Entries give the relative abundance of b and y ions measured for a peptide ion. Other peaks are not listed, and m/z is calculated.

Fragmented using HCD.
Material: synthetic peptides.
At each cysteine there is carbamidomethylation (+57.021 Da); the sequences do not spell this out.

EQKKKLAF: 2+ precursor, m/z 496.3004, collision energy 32
166.086[100] "y1", 237.123[68] "y2", 258.108[19] "b2", 367.750[18] "y6^2+", 413.761[59] "b7^2+", 431.779[9] "y7^2+"
478.302[47] "y4", 606.397[51] "y5", 734.492[53] "y6", 755.477[11] "b6", 826.515[16] "b7"

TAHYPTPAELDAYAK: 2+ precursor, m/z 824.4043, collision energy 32
147.113[4] "y1", 218.150[6] "y2", 310.151[100] "b3", 381.213[4] "y3", 452.250[9] "y4", 473.214[23] "b4"
484.727[2] "b9^2+", 489.251[2] "y9^2+", 567.277[5] "y5", 598.783[3] "b11^2+", 634.301[1] "b12^2+", 669.832[2] "y12^2+"
671.315[3] "b6", 680.361[6] "y6", 738.362[5] "y13^2+", 809.404[3] "y7", 968.447[2] "b9", 977.494[18] "y9"
1078.542[4] "y10", 1175.594[61] "y11", 1196.558[2] "b11", 1267.595[3] "b12", 1338.658[13] "y12", 1430.659[1] "b13"

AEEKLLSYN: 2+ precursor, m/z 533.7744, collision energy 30
133.061[100] "y1", 201.087[33] "b2", 296.124[25] "y2", 330.130[4] "b3", 383.156[8] "y3", 433.735[8] "y7^2+"
458.225[8] "b4", 571.309[13] "b5", 609.324[4] "y5", 684.393[23] "b6", 737.419[6] "y6", 771.425[23] "b7"
866.462[47] "y7", 934.488[15] "b8", 995.504[5] "y8"

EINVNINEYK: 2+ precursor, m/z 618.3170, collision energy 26
147.113[23] "y1", 243.134[17] "b2", 310.176[24] "y2", 357.177[19] "b3", 439.219[11] "y3", 440.232[4] "y7^2+"
553.262[34] "y4", 666.346[27] "y5", 780.389[100] "y6", 879.457[36] "y7", 993.500[78] "y8"

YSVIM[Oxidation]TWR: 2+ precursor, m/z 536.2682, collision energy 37
175.119[100] "y1", 251.103[48] "b2", 361.198[15] "y2", 361.686[11] "y5^2+", 462.246[36] "y3", 609.281[43] "y4"
610.291[12] "b5", 722.365[66] "y5", 821.434[31] "y6", 908.466[35] "y7"

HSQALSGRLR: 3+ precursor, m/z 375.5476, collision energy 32
175.119[53] "y1", 225.098[17] "b2", 251.166[2] "y4^2+", 288.203[7] "y2", 294.682[3] "y5^2+", 351.224[5] "y6^2+"
353.157[6] "b3", 386.743[17] "y7^2+", 424.194[12] "b4", 450.772[19] "y8^2+", 494.288[100] "y9^2+", 501.326[4] "y4"
588.358[17] "y5", 701.442[10] "y6", 772.479[13] "y7"

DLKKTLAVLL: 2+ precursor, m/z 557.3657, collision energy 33
132.102[34] "y1", 229.118[19] "b2", 245.186[100] "y2", 344.254[2] "y3", 350.224[2] "b6^2+", 357.213[3] "b3"
385.742[9] "b7^2+", 435.276[37] "b8^2+", 443.310[4] "y8^2+", 485.308[5] "b4", 491.818[22] "b9^2+", 499.852[6] "y9^2+"
586.356[5] "b5", 699.440[13] "b6", 757.518[5] "y7", 770.477[27] "b7", 869.545[71] "b8", 885.613[6] "y8"
982.630[10] "b9"

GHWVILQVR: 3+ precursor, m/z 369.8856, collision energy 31
175.119[39] "y1", 195.088[56] "b2", 274.187[28] "y2", 381.167[100] "b3", 402.246[75] "y3", 480.235[54] "b4"
515.330[65] "y4", 593.319[14] "b5", 628.414[2] "y5"

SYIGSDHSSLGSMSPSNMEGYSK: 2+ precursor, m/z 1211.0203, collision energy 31
147.113[15] "y1", 234.145[67] "y2", 251.103[38] "b2", 364.187[9] "b3", 397.208[24] "y3", 421.208[5] "b4"
454.230[100] "y4", 583.272[42] "y5", 623.267[5] "b6", 714.313[58] "y6", 760.326[30] "b7", 797.346[4] "b16^2+"
828.356[15] "y7", 847.358[23] "b8", 854.368[5] "b17^2+", 899.890[9] "y17^2+", 915.388[18] "y8", 934.390[24] "b9"
957.404[5] "y18^2+", 1000.920[6] "y19^2+", 1012.440[67] "y9", 1012.920[4] "b20^2+", 1029.431[45] "y20^2+", 1047.474[26] "b10"
1085.973[23] "y21^2+", 1099.472[32] "y10", 1104.496[15] "b11", 1167.504[4] "y22^2+", 1191.528[14] "b12", 1230.513[11] "y11"
1317.545[6] "y12", 1322.568[21] "b13", 1374.566[32] "y13", 1409.600[38] "b14", 1487.651[9] "y14", 1574.682[16] "y15"
1593.685[5] "b16", 1661.715[9] "y16", 1707.728[13] "b17", 1967.811[7] "b19"

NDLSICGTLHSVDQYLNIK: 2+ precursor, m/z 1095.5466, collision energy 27
147.113[18] "y1", 230.077[48] "b2", 260.197[30] "y2", 343.161[49] "b3", 374.240[81] "y3", 430.193[56] "b4"
487.324[32] "y4", 650.387[15] "y5", 744.396[18] "y13^2+", 770.857[19] "b14^2+", 778.446[89] "y6", 824.412[67] "y14^2+"
852.388[30] "b15^2+", 880.954[23] "y15^2+", 893.473[41] "y7", 908.930[18] "b16^2+", 924.470[52] "y16^2+", 965.952[34] "b17^2+"
981.012[85] "y17^2+", 992.541[39] "y8", 1022.494[44] "b18^2+", 1079.573[90] "y9", 1111.520[51] "b10", 1198.552[18] "b11"
1216.632[100] "y10", 1297.620[25] "b12", 1329.716[25] "y11", 1412.647[61] "b13", 1487.785[44] "y13", 1540.706[19] "b14"
1647.816[66] "y14", 1703.769[28] "b15", 1816.853[32] "b16", 1930.896[20] "b17"

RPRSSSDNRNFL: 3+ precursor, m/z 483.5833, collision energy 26
393.696[100] "b7^2+", 646.821[31] "y11^2+", 663.357[62] "y5"

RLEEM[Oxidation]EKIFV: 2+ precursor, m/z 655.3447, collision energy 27
265.155[25] "y2", 378.239[4] "y3", 399.235[4] "b3", 466.729[15] "b7^2+", 506.334[2] "y4", 523.271[100] "b8^2+"
528.278[5] "b4", 596.805[57] "b9^2+", 675.313[8] "b5", 804.356[27] "b6", 932.451[30] "b7", 1045.535[19] "b8"